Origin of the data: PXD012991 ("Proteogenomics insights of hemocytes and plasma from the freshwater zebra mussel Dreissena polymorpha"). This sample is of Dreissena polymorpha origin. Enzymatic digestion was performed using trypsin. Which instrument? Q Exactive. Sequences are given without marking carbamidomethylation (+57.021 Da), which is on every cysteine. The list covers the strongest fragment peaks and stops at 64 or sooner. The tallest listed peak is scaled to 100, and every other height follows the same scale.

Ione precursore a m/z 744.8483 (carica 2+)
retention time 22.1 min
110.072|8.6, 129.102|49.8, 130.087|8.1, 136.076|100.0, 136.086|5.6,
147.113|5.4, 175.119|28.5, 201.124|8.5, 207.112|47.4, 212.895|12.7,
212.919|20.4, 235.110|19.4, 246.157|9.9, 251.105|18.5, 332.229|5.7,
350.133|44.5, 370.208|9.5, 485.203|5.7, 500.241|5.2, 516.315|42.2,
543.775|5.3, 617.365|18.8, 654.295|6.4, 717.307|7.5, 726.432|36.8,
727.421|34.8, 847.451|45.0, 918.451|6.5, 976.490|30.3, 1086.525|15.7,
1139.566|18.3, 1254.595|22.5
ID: YADYETETPSGKK, probability 99%
Chemical formula: C65H97N15O25
Theoretical neutral mass: 1487.6780 Da
Precursor error: +2.7 ppm
Backbone bonds with an ion: 8 of 12
Order not fixed by the main ion series: Y1-A2, T6-E7, P9-S10, G11-K12
Matched peaks:
- y1-H2O, 129.10
- y1-NH3, 130.09
- Imm-Y, 136.08
- y1, 147.11
- a2, 207.11
- b2, 235.11
- y3, 332.23
- b3, 350.13
- PSGK internal, 370.21
- y5, 516.32
- y6, 617.37
- y8, 847.45
- y9, 976.49
- y10, 1139.57
- y11, 1254.60